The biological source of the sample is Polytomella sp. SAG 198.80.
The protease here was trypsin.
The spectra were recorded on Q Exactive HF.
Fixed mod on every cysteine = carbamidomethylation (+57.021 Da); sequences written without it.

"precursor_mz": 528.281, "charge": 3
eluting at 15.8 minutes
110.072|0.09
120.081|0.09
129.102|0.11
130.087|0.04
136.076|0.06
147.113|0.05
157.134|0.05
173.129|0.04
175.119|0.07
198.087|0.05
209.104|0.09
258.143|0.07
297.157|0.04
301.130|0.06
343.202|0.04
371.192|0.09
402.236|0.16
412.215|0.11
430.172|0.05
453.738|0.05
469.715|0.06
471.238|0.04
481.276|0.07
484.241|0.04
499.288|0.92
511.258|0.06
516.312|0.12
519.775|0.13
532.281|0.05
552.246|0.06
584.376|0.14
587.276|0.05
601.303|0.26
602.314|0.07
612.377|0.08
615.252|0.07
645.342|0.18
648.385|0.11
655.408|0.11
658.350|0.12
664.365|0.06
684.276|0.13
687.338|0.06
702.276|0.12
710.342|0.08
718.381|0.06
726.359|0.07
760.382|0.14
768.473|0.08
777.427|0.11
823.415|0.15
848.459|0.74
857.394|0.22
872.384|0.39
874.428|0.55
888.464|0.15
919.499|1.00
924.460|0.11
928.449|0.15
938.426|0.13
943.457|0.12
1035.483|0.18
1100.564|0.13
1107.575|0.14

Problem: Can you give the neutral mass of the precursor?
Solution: It comes to 1581.821 Da, via (m/z − 1.00728) × 3.

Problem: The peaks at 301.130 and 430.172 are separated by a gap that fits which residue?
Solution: Observed 129.042, residue mass 129.043, matched to glutamate (E).

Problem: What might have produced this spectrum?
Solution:
#1 YHEGQSLGVIPPGTK | near certain, 99%

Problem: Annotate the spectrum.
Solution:
147.11	y1 +K
402.24	y4 +PGT
499.29	y5 +P
612.38	y6 +I
768.47	y8 +GV
301.13	b2 +YH
430.17	b3 +E
615.25	b5 +GQ
702.28	b6 +S
872.38	b8 +LG
129.10	y1-H2O
130.09	y1-NH3
481.28	y5-H2O
684.28	b6-H2O
710.34	b14-NH3^2
258.14	internal-SLG
110.07	immonium H
136.08	immonium Y
Probable co-eluting peptide: HAAEGLVGFR (2+), giving y1 175.12, b2 209.10, y6 648.39, y7 777.43, y8 848.46, y9 919.50